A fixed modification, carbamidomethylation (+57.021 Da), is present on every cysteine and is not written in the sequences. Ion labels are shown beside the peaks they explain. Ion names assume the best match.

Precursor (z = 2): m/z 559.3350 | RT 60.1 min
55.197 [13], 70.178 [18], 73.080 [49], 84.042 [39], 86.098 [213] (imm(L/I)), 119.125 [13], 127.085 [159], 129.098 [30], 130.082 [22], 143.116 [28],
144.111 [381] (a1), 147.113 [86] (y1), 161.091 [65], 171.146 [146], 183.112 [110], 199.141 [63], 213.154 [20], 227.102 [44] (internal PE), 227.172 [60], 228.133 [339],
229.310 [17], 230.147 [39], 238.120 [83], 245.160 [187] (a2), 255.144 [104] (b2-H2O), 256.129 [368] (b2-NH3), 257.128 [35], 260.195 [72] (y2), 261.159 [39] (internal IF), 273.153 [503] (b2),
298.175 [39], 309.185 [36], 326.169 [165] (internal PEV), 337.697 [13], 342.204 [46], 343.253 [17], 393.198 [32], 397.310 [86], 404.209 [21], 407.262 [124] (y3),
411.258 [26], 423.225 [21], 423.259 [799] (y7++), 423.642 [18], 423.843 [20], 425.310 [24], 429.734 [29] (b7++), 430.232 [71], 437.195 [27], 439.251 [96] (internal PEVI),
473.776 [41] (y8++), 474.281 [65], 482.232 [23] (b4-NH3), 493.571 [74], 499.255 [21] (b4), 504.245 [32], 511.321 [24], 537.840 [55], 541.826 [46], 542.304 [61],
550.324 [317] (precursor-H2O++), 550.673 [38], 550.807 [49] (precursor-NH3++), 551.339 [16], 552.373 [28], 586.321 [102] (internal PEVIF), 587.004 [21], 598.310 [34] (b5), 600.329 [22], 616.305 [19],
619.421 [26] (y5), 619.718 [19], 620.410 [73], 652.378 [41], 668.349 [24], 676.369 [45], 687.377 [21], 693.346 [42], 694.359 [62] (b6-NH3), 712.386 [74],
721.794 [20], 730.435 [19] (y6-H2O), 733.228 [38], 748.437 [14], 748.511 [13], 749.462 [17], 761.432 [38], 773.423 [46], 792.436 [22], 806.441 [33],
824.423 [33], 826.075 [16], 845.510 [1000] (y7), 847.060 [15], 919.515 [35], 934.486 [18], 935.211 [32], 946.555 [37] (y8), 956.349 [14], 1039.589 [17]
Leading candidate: K(carb)TPEVIFLK (0.90)
Modified residues: carbamylation on K1
Calculated mass: 1116.6543 Da
Precursor mass error: +1.0 ppm
Bond coverage: 7 of 8
From protein: Thioredoxin H-type 1 (L484_021898, W9S3Z3)
Residues: 114-122

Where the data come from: Organism of origin: Morus alba. Lyophilized cells washed, phenol protein extraction, methanol/ammonium acetate precipitation, trypsin digestion, C18 cleanup; Agilent 1290 UHPLC with AdvanceBio Peptide mapping column, 3-40% ACN gradient, 6550 iFunnel Q-TOF, Auto MS/MS top 20, label-free. The sample: material: suspension culture cells; extract: total protein, phenol extraction, tryptic digest. The digesting enzyme was trypsin. How were the spectra acquired? On 6550 iFunnel Q-TOF LC/MS, using CID.